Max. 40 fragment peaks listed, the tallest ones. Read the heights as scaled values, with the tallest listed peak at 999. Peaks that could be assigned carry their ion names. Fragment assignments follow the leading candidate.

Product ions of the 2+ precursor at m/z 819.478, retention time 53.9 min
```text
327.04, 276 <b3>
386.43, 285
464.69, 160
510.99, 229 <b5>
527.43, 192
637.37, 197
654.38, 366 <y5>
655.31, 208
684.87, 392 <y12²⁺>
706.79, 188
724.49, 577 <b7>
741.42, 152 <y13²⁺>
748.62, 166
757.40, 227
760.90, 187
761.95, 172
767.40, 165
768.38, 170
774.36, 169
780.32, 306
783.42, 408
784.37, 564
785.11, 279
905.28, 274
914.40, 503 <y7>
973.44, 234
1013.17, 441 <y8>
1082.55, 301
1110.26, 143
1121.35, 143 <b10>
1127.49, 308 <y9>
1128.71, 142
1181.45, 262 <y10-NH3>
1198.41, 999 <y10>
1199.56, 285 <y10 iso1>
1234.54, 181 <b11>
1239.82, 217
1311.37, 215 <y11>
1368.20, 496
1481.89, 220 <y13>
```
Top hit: (cam)-VLGIANVLFHLEQK
Probability correct: 85%
Next best: none
PTMs: carbamidomethylation on the N-terminus
Chemical formula: C76H124N20O20
Calculated mass: 1636.9301 Da
Cleavages seen: 10 of 13
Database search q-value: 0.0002
Source protein: Ryanodine receptor 2 (Ryr2, E9Q401)
Position in protein: 3550-3563
Order not fixed by the main ion series: L8-F9, E12-K14

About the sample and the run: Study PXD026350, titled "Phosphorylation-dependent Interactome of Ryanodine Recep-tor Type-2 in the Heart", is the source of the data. This one is from Mus musculus. Conditions of this sample: material: heart ventricle lysate. The sample was digested using trypsin. Which instrument and fragmentation? LTQ Orbitrap Discovery and CID. Fragment m/z values are accurate only to about 0.5.